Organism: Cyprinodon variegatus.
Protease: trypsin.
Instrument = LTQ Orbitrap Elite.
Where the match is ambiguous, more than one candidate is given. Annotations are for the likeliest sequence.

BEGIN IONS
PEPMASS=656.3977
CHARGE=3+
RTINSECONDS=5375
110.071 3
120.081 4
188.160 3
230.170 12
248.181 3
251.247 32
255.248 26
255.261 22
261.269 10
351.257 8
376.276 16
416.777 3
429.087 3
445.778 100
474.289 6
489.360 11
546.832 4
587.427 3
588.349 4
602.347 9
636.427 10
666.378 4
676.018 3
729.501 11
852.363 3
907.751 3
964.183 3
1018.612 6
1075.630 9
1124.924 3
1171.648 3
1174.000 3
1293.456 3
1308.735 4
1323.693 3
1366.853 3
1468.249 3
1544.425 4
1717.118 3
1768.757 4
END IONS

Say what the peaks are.
- y1, 376.276
- y2, 489.360
- y3, 636.427
- b1, 587.427
- b3, 729.501
- b5^2, 474.289
- b6, 1018.612
- b7, 1075.630
- b8^2, 602.347
- b9^2, 666.378
- imm F, 120.081
- whole tag, 230.170

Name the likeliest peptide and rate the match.
[TMT6plex]-K[TMT6plex]AAMSAGQQFIK[TMT6plex] - 0.99

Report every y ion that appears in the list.
y1, y2 and y3.

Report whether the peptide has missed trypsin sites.
No cut occurred after K1, so the count is 1.

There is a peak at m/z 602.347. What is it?
The ion at m/z 602.347 is b8^2, corresponding to the first 8 residues (KAAMSAGQ), charge 2+.